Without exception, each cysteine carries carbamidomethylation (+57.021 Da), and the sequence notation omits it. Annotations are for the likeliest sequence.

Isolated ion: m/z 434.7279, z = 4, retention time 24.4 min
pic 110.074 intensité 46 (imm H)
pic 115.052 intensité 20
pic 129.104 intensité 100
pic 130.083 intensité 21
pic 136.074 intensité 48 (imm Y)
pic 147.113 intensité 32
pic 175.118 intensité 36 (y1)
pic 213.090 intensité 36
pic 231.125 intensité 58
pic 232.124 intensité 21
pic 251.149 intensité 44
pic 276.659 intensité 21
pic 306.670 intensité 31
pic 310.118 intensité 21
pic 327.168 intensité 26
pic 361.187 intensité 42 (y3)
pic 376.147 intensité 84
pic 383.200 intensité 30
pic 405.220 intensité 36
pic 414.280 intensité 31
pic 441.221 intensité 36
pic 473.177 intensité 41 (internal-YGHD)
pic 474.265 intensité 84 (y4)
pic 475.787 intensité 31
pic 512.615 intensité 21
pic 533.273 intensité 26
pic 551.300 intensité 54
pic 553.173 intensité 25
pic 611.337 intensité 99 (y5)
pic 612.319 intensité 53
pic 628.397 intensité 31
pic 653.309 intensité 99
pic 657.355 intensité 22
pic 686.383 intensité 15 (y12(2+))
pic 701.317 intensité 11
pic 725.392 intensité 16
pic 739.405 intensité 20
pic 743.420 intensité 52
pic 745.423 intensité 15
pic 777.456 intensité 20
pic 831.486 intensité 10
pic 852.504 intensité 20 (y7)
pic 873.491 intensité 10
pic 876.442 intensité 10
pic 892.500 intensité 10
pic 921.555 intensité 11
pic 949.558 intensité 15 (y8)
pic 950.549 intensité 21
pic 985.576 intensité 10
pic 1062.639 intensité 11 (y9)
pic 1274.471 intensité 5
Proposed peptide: SNYGHDIPLKHLADR
Confidence: high, 99%
PTMs: none
Error: +1.3 ppm
Order taken from the database: S1-Y3, G4-D6, L9-K10, A13-D14

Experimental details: Derived from Cyprinus carpio. The protease here was trypsin. The instrument used was TripleTOF 5600.